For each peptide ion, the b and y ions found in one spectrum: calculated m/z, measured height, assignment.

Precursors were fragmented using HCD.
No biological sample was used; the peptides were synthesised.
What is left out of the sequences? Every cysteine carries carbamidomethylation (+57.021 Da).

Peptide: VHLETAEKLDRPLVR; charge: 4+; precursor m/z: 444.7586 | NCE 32
> (175.119,250) y1
> (237.135,639) b2
> (240.134,110) b4^2+
> (242.666,20) y4^2+
> (274.187,40) y2
> (320.716,320) y5^2+
> (326.177,30) b6^2+
> (332.882,70) y8^3+
> (350.219,140) b3
> (375.896,30) y9^3+
> (378.230,200) y6^2+
> (387.271,30) y3
> (399.575,70) y10^3+
> (433.258,240) y11^3+
> (434.772,999) y7^2+
> (476.272,100) y12^3+
> (479.261,110) b4
> (484.324,230) y4
> (498.819,749) y8^2+
> (501.616,10) b13^3+
> (513.967,370) y13^3+
> (559.653,529) y14^3+
> (563.341,539) y9^2+
> (580.309,110) b5
> (598.859,340) y10^2+
> (640.425,80) y5
> (649.383,979) y11^2+
> (651.346,80) b6
> (713.904,589) y12^2+
> (751.920,10) b13^2+
> (770.446,150) y13^2+
> (780.389,40) b7

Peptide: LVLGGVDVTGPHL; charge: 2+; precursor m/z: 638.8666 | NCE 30
> (132.102,30) y1
> (213.160,999) b2
> (269.161,40) y2
> (326.244,70) b3
> (366.214,110) y3
> (383.265,30) b4
> (423.235,220) y4
> (440.287,30) b5
> (524.283,270) y5
> (532.790,180) y11^2+
> (582.325,10) y12^2+
> (623.351,150) y6
> (738.378,380) y7
> (837.446,90) y8
> (894.468,260) y9
> (951.489,879) y10
> (1064.573,829) y11
> (1163.642,30) y12

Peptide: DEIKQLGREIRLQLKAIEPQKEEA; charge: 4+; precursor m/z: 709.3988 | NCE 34
> (219.098,77) y2
> (245.077,999) b2
> (314.179,51) b8^3+
> (348.140,77) y3
> (351.177,538) y6^2+
> (358.161,77) b3
> (476.235,538) y4
> (527.302,26) b13^3+
> (535.285,26) b9^2+
> (564.997,26) b14^3+
> (589.344,128) y15^3+
> (604.294,77) y5
> (607.695,589) b15^3+
> (631.374,589) b16^3+
> (669.069,487) b17^3+
> (669.878,51) b11^2+
> (701.346,922) y6
> (703.399,128) y18^3+
> (712.083,743) b18^3+
> (726.420,77) b12^2+
> (744.434,230) b19^3+
> (783.780,51) y20^3+
> (787.120,256) b20^3+
> (790.449,128) b13^2+
> (826.478,179) y21^3+
> (829.818,102) b21^3+
> (846.991,154) b14^2+
> (864.173,128) y22^3+
> (872.833,102) b22^3+
> (911.039,307) b15^2+
> (943.473,51) y8
> (946.557,307) b16^2+
> (1003.099,128) b17^2+
> (1014.510,51) y9
> (1067.621,487) b18^2+
> (1069.564,102) b9
> (1180.176,51) b20^2+

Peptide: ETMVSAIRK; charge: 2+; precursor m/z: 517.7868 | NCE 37
> (147.113,40) y1
> (231.098,140) b2
> (244.171,10) y4^2+
> (287.687,20) y5^2+
> (303.214,50) y2
> (337.221,30) y6^2+
> (362.138,40) b3
> (402.742,20) y7^2+
> (416.298,60) y3
> (453.265,20) y8^2+
> (487.335,160) y4
> (574.367,999) y5
> (673.436,460) y6
> (804.476,270) y7
> (905.524,20) y8

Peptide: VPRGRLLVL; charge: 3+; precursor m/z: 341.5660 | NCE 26
> (132.102,290) y1
> (231.170,10) y2
> (283.680,80) b5^2+
> (340.222,140) b6^2+
> (396.764,999) b7^2+
> (446.298,679) b8^2+
> (462.311,470) y8^2+
> (792.520,40) b7